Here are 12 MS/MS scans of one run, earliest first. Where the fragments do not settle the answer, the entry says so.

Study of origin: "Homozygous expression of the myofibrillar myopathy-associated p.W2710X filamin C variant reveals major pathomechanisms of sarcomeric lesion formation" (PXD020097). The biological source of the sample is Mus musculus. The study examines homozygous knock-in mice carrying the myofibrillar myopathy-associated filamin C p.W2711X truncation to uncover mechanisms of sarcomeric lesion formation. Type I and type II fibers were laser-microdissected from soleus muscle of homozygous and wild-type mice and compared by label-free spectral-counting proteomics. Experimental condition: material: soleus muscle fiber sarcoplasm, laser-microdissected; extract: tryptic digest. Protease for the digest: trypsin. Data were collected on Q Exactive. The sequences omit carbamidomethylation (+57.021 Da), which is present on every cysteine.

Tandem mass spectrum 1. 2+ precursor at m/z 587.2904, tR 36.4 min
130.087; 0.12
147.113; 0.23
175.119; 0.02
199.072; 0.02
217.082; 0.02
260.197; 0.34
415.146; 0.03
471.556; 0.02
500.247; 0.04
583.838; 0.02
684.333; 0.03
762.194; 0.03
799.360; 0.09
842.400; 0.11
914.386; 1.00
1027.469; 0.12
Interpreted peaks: y(1) 147.113, y(2) 260.197, b(2) 199.072, b(4) 415.146, b(6) 684.333, b(7) 799.360, b(8) 914.386, b(9) 1027.469, y(1)-NH3 130.087, int(SE) 217.082, int(IRDD) 500.247
First choice: [Gln->pyro-Glu]-QSSEIRDDIK
Est. probability: 99%

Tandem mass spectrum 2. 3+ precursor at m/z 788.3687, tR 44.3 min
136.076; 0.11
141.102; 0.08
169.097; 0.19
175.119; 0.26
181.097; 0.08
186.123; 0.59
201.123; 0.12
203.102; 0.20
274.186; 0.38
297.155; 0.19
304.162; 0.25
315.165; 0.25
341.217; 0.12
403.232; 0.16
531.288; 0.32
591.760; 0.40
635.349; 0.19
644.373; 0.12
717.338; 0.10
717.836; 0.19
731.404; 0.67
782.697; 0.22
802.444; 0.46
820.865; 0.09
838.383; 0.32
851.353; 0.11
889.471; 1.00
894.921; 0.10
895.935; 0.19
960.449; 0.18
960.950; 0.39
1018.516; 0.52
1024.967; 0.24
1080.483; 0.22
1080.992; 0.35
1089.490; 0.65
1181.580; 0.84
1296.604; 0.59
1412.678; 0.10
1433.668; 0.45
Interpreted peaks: y(1) 175.119, y(2) 274.186, y(3) 403.232, y(4) 531.288, y(5) 644.373, y(6) 731.404, y(7) 802.444, y(8) 889.471, y(9) 1018.516, y(10) 1181.580, y(11) 1296.604, y(12) 1433.668, y(12)^2 717.338, y(14)^2 838.383, y(15)^2 894.921, y(16)^2 960.449, y(17)^2 1024.967, y(18)^2 1089.490, b(2) 186.123, b(3) 315.165, b(10)^2 591.760, y(18)-H2O^2 1080.483, b(2)-NH3 169.097, b(3)-H2O 297.155, b(15)-H2O^2 851.353, p-NH3^3 782.697, int(SL) 201.123, immonium Y 136.076, y(16)^2 isotope 960.950, y(18)-H2O^2 isotope 1080.992
First choice: GKEEMLNQHDYESASLQEVR
Est. probability: 99%

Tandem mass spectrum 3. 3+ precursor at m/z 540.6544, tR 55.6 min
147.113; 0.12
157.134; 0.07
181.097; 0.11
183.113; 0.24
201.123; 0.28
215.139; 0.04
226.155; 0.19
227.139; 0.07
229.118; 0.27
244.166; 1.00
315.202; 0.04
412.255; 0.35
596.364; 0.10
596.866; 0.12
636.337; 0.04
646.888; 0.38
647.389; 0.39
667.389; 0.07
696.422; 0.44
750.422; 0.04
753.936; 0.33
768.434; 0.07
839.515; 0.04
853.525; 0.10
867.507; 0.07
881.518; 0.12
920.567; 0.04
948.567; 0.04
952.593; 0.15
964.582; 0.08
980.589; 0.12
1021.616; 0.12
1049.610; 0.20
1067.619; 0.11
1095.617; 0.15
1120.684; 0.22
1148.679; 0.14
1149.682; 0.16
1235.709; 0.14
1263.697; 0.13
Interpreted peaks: y(1) 147.113, y(2) 244.166, y(3) 315.202, y(4) 412.255, y(9) 964.582, y(10) 1120.684, y(11)^2 596.364, y(12)^2 646.888, y(13)^2 696.422, y(14)^2 753.936, b(2) 229.118, b(10) 1095.617, y(2)-H2O 226.155, y(2)-NH3 227.139, a(2) 201.123, a(10) 1067.619, int(TL) 215.139, y(11)^2 isotope 596.866, y(12)^2 isotope 647.389
First choice: LDVTARPIQTLPAPK
Est. probability: 99%

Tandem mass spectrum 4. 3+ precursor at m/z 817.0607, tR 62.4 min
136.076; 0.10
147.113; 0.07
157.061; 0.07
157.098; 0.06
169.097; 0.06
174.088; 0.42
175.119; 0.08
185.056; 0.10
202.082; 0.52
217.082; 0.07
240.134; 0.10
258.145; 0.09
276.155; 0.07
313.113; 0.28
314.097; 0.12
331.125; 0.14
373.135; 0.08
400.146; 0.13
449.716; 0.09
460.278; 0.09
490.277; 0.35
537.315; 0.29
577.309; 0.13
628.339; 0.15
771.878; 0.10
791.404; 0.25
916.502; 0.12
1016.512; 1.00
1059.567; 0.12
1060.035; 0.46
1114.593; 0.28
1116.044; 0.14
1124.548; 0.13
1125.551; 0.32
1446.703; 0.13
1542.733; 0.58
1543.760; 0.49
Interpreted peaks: y(1) 147.113, y(2) 276.155, y(4) 460.278, y(8) 916.502, y(10) 1114.593, y(14) 1542.733, y(14)^2 771.878, y(19)^2 1016.512, y(20)^2 1060.035, y(21)^2 1124.548, b(2) 202.082, b(3) 331.125, y(2)-H2O 258.145, y(21)-NH3^2 1116.044, b(2)-NH3 185.056, b(3)-H2O 313.113, b(3)-NH3 314.097, b(4)-H2O 400.146, a(2) 174.088, int(PA) 169.097, int(SE) 217.082, int(PAA) 240.134, int(PAAIH) 490.277
First choice: NSESPAAIHPCGNPTVIEDALEK
Est. probability: 90%

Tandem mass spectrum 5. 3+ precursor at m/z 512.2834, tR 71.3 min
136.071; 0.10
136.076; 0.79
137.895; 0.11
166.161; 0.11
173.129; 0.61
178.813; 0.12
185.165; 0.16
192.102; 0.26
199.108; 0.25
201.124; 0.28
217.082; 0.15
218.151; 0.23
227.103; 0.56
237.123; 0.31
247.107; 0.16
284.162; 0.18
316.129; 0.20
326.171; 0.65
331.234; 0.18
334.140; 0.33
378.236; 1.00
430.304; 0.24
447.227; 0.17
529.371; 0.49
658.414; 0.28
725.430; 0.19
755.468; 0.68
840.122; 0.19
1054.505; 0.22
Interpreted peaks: y(2) 218.151, y(3) 331.234, y(4) 430.304, y(5) 529.371, y(6) 658.414, y(7) 755.468, y(7)^2 378.236, y(2)-NH3 201.124, b(2)-H2O 247.107, b(3)-H2O 334.140, b(4)-H2O 447.227, a(2) 237.123, int(TP) 199.108, int(DT) 217.082, int(PE) 227.103, int(PEV) 326.171, immonium Y 136.076
First choice: YTSIVDTPEVVLAK
Est. probability: 90%

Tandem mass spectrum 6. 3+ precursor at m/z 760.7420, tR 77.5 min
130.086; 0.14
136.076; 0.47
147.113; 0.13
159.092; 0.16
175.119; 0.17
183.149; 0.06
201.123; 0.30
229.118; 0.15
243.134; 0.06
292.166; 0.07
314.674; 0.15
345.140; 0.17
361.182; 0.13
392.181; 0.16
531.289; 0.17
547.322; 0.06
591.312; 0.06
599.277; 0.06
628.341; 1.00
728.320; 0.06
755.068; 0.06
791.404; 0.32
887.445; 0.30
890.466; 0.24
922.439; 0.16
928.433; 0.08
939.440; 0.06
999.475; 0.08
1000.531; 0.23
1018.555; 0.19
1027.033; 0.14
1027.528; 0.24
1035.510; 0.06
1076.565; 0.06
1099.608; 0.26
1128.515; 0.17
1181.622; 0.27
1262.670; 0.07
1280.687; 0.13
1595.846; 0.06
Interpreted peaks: y(1) 147.113, y(4) 547.322, y(7) 890.466, y(8) 1018.555, y(9) 1181.622, y(9)^2 591.312, y(10) 1280.687, y(13) 1595.846, y(17)^2 1027.033, y(18)^2 1076.565, b(8) 887.445, b(9) 1000.531, b(10) 1099.608, b(11) 1262.670, y(1)-NH3 130.086, p-NH3^3 755.068, int(VT) 201.123, int(DI) 229.118, int(YK) 292.166, int(TDQ) 345.140, immonium Y 136.076, immonium W 159.092, y(17)^2 isotope 1027.528
First choice: KVTDQISDIVYKDDLTWLK
Est. probability: 99%

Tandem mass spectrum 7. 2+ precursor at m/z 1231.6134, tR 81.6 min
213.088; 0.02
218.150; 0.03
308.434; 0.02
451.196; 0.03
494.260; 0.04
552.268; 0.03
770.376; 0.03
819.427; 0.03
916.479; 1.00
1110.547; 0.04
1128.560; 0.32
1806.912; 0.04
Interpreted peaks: y(2) 218.150, y(4) 494.260, y(7) 819.427, y(8) 916.479, y(10) 1128.560, y(10)-H2O 1110.547, int(PD) 213.088, int(PPEVE) 552.268
First choice: GLTEQQTQFTSLPDPPEVEFAK
Est. probability: 60%
Not ruled out: another sequence or form (confidence 40%)

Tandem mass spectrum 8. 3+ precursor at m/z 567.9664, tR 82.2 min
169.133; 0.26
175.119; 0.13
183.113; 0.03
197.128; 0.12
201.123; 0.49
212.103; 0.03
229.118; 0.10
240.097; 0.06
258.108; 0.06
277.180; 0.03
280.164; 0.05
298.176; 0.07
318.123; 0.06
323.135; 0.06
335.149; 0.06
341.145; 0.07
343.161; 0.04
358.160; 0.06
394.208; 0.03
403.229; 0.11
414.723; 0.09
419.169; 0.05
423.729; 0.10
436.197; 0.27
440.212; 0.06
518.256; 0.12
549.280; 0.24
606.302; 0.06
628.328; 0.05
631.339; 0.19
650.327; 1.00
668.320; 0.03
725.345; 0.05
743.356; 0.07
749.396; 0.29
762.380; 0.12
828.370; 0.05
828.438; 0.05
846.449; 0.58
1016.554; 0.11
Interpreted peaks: y(1) 175.119, y(2) 335.149, y(3) 436.197, y(4) 549.280, y(5) 650.327, y(6) 749.396, y(7) 846.449, y(7)^2 423.729, y(9) 1016.554, b(2) 229.118, b(3) 358.160, b(7) 743.356, y(2)-NH3 318.123, y(3)-NH3 419.169, y(7)-H2O 828.438, y(7)-H2O^2 414.723, b(6)-H2O 668.320, b(7)-H2O 725.345, a(2) 201.123, int(PV-CO) 169.133, int(PV) 197.128, int(EQ-H2O) 240.097, int(EQ) 258.108, int(PVT-H2O) 280.164, int(PVT) 298.176
First choice: DIEQTVGLPVTLTCR
Est. probability: 99%

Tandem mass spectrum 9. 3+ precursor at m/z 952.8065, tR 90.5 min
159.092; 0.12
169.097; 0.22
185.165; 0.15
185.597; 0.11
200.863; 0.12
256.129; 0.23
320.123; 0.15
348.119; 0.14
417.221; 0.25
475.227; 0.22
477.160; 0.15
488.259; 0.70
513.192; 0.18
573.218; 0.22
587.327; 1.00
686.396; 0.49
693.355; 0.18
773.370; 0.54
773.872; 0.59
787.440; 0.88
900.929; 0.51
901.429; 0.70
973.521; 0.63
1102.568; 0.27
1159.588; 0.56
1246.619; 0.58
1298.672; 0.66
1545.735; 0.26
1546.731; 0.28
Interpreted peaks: y(3) 417.221, y(4) 488.259, y(5) 587.327, y(6) 686.396, y(7) 787.440, y(8) 973.521, y(9) 1102.568, y(10) 1159.588, y(11) 1246.619, y(14) 1545.735, y(14)^2 773.370, y(17)^2 900.929, b(5)-H2O 513.192, int(PA) 169.097, int(PAS) 256.129, int(PSDSGE) 573.218, immonium W 159.092, y(14)^2 isotope 773.872, y(17)^2 isotope 901.429, y(14) isotope 1546.731
First choice: EDGTQSLIIVPASPSDSGEWTVVAQNR
Est. probability: 90%

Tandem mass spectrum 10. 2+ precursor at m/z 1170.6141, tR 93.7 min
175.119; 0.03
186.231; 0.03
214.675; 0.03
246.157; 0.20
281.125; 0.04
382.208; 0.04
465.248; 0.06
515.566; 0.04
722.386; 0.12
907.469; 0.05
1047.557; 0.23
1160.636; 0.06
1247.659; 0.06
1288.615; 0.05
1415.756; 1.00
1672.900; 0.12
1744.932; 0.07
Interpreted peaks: y(1) 175.119, y(2) 246.157, y(6) 722.386, y(9) 1047.557, y(10) 1160.636, y(11) 1247.659, y(13) 1415.756, y(16) 1672.900, b(6)-H2O 465.248, b(11)-H2O 907.469, int(PGLN) 382.208
First choice: ASGPGLNASGIPASLPVEFTIDAR
Est. probability: 90%

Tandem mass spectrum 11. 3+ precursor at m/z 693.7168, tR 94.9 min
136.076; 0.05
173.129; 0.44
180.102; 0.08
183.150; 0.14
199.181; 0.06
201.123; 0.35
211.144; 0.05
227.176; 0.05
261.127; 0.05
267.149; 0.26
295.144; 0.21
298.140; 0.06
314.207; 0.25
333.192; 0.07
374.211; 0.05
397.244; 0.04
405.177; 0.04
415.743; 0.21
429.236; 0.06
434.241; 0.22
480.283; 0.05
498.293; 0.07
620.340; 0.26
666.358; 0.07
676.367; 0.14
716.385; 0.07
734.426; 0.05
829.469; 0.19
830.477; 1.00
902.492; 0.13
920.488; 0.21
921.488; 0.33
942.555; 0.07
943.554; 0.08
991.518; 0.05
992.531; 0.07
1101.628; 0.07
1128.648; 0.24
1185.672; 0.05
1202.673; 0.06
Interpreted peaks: y(2) 333.192, y(3) 434.241, y(5) 620.340, y(7) 830.477, y(7)^2 415.743, y(8) 943.554, y(10) 1101.628, y(11) 1202.673, b(2) 201.123, b(3) 314.207, a(2) 173.129, int(LP-CO) 183.150, int(II-CO) 199.181, int(LP) 211.144, int(II) 227.176, int(PISV) 397.244, int(PISVT) 498.293, immonium Y 136.076
First choice: SIILEGTYTGTLPISVTWK
Est. probability: 99%

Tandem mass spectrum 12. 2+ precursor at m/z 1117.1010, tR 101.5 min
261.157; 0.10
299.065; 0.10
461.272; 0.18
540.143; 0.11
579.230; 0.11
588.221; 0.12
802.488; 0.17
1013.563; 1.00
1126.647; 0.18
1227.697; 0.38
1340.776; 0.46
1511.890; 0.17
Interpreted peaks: y(3) 261.157, y(5) 461.272, y(10) 1013.563, y(11) 1126.647, y(12) 1227.697, y(13) 1340.776
First choice: MSFSNGVAVLTIPDVQISLGGK
Est. probability: 90%